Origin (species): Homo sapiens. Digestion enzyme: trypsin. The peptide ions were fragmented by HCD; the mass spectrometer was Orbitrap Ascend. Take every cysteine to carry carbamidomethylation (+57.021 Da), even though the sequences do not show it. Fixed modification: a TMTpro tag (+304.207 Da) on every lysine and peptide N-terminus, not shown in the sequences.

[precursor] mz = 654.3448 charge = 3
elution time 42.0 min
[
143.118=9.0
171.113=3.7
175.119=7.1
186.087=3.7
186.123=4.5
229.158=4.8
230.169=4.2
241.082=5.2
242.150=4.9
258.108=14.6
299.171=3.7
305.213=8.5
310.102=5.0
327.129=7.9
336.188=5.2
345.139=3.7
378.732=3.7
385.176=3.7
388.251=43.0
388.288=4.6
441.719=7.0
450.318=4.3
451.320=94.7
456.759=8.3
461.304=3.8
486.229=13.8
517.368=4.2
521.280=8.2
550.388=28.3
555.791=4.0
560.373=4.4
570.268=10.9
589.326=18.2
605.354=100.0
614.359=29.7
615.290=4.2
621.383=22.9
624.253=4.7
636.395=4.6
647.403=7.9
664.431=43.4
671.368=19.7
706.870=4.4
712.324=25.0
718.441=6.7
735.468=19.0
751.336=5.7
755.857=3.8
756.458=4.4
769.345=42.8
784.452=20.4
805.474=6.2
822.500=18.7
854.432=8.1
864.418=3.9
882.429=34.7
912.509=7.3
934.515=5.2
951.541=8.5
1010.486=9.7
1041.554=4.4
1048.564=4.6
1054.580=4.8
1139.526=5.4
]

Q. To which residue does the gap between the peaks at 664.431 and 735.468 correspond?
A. The spacing comes out at 71.037. That corresponds to alanine (A), residue mass 71.037.

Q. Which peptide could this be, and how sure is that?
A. T(ph)PEGLQESANVK (99%)

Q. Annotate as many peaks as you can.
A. 451.32 y1 | 550.39 y2 | 664.43 y3 | 735.47 y4 | 822.50 y5 | 951.54 y6 | 486.23 b1 | 712.32 b3 | 769.35 b4 | 882.43 b5 | 1010.49 b6 | 1139.53 b7 | 647.40 y3-NH3 | 718.44 y4-NH3 | 805.47 y5-NH3 | 934.52 y6-NH3 | 671.37 b4-H3PO4 | 751.34 b4-H2O | 784.45 b5-H3PO4 | 864.42 b5-H2O | 912.51 b6-H3PO4 | 1041.55 b7-H3PO4 | 854.43 a5 | 143.12 GL-CO internal | 171.11 GL internal | 186.09 AN internal | 242.15 LQ internal | 258.11 QE internal | 299.17 GLQ internal | 327.13 QES-H2O internal | 345.14 QES internal | 305.21 cleaved tag

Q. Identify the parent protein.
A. Microtubule-actin cross-linking factor 1, isoforms 1/2/3/4/5 (MACF1, Q9UPN3), residues 2020 to 2031.

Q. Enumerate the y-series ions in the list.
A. y1, y2, y3, y4, y5 and y6.